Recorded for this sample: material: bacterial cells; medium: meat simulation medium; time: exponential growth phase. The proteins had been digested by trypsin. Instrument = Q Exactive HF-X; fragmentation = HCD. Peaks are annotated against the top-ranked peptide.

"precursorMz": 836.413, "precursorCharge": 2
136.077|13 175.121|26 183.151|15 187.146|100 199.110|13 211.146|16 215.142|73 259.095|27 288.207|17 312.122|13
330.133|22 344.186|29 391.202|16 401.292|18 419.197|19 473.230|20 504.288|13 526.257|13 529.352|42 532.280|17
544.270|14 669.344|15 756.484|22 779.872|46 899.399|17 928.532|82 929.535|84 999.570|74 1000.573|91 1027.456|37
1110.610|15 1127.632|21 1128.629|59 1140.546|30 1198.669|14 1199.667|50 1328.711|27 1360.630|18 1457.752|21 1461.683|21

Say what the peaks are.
[(175.121, "y1"), (669.344, "y5"), (899.399, "y7"), (1027.456, "y8"), (1140.546, "y9"), (1360.630, "y11"), (1461.683, "y12"), (779.872, "y13^2+"), (211.146, "b2"), (532.280, "b5"), (183.151, "a2"), (504.288, "a5"), (419.197, "internal PTGY"), (136.077, "immonium Y")]

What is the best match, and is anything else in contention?
IPTGYIQDDFEFAR, probability 99%
Probable second peptide in the scan: TLEEAQAGDNIGALLR, charge 2, m/z 835.95; its peaks: b2 215.142, y2 288.207, b3 344.186, y3 401.292, b4 473.230, y5 529.352, b5 544.270, y7 756.484, y9 928.532, y10 999.570, y11 1127.632, y12 1198.669